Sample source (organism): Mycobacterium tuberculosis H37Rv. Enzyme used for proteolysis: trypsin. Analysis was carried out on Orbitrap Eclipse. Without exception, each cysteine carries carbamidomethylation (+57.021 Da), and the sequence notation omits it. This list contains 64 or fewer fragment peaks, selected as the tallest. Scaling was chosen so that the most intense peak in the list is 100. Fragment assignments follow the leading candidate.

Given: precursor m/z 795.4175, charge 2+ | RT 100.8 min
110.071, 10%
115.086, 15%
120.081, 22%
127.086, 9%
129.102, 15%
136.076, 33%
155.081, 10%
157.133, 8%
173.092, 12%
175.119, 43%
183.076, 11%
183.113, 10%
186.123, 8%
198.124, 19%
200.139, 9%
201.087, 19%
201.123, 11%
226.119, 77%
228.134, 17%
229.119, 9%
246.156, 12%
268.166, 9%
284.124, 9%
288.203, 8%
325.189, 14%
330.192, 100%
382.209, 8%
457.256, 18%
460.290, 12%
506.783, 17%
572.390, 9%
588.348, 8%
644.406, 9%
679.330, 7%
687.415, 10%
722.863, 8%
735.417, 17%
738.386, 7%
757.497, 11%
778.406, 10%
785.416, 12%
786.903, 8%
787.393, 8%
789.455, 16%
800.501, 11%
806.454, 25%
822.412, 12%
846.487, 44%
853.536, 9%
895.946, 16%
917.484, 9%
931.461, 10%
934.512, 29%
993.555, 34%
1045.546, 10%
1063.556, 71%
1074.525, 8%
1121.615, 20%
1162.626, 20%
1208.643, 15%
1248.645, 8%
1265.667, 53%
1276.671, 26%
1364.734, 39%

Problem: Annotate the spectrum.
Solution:
226.119 → b2
1265.667 → y11
846.487 → y7
175.119 → y1
1364.734 → y12
993.555 → y8
136.076 → imm Y
120.081 → imm F
1121.615 → y9
198.124 → a2
1208.643 → y10
325.189 → b3
288.203 → y2
382.209 → b4
1248.645 → y11-NH3
738.386 → y13-NH3++

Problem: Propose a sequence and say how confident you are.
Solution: PQVGSQFGPYQLLR
Confidence in the match: 0.90

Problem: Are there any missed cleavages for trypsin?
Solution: No missed sites.

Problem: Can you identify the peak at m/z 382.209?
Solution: m/z 382.209 is b4: the first 4 residues (PQVG), charge 1+.